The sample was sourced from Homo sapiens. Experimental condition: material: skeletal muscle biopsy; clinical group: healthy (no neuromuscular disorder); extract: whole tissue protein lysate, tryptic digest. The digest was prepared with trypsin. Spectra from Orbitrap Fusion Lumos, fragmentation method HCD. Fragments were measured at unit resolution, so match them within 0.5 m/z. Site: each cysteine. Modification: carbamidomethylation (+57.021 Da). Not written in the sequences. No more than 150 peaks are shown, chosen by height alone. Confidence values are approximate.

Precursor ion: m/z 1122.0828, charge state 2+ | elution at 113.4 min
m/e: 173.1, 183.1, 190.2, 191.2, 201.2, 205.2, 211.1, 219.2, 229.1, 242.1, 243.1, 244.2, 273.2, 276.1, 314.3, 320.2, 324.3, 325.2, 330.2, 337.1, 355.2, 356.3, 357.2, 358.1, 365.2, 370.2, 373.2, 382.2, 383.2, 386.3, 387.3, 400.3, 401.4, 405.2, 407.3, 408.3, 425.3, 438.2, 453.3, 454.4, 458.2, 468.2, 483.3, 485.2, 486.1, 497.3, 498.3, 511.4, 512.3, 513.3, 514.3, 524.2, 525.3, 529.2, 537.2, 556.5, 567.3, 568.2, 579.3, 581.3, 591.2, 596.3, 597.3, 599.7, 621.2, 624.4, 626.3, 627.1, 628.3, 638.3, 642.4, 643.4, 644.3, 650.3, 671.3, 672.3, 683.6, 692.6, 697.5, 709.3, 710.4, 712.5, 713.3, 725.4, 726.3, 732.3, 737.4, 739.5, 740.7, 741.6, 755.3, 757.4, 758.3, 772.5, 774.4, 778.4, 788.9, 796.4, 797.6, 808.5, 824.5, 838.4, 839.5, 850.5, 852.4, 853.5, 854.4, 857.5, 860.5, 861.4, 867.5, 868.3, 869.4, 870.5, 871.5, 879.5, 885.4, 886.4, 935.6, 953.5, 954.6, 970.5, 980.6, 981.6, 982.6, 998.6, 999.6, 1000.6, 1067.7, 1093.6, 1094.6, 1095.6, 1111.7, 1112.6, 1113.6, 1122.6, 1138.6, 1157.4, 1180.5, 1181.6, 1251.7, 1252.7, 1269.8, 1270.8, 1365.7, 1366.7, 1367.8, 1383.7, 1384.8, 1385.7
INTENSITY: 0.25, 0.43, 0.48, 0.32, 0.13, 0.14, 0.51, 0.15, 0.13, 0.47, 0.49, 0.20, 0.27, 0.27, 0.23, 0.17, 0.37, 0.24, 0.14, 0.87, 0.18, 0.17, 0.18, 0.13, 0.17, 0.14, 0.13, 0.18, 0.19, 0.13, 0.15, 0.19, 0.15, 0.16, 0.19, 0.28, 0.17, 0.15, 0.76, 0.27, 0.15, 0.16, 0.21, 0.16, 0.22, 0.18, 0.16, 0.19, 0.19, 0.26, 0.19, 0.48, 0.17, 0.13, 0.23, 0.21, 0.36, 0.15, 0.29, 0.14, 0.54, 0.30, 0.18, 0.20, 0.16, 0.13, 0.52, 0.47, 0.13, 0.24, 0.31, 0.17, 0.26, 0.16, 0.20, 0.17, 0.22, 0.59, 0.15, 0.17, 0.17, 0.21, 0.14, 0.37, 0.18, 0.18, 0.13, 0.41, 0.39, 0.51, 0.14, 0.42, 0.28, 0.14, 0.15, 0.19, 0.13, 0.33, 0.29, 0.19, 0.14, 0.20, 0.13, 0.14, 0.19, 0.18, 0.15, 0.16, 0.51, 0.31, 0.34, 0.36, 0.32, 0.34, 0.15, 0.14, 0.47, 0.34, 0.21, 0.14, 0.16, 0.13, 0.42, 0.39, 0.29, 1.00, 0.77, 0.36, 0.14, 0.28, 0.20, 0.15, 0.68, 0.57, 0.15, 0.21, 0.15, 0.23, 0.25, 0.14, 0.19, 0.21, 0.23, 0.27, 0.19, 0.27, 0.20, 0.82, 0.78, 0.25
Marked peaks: 190.2 (y2), 337.1 (y3), 408.3 (y4), 537.2 (y5), 650.3 (y6), 860.5 (y8), 242.1 (b2), 400.3 (b4), 513.3 (b5), 642.4 (b6), 757.4 (b7), 885.4 (b8), 998.6 (b9), 1111.7 (b10), 1269.8 (b12), 1383.7 (b13), 382.2 (b4-H2O), 383.2 (b4-NH3), 624.4 (b6-H2O), 739.5 (b7-H2O), 867.5 (b8-H2O), 980.6 (b9-H2O), 1093.6 (b10-H2O), 1251.7 (b12-H2O), 1252.7 (b12-NH3), 1365.7 (b13-H2O), 1366.7 (b13-NH3), 857.5 (a8), 970.5 (a9), 643.4 (b6 13C), 861.4 (y8 13C), 886.4 (b8 13C), 999.6 (b9 13C), 1112.6 (b10 13C), 1367.8 (b13-NH3 13C), 1384.8 (b13 13C)
Ranked matches: {"IQGTLEDQIISANPLLEAFGN": 0.98}
Molecular formula: C99H159N25O34
Explained intensity: 34%
Bonds covered: 15 of 20
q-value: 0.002
Protein match: Myosin-2 (MYH2, Q9UKX2)
Residues: 215-235
Species: Homo sapiens
Observed mass: 2242.151 Da
Specificity: one end was not made by the enzyme
Residues the ladder does not order: I1-Q2, G3-T4, S11-A12, P14-L15, G20-N21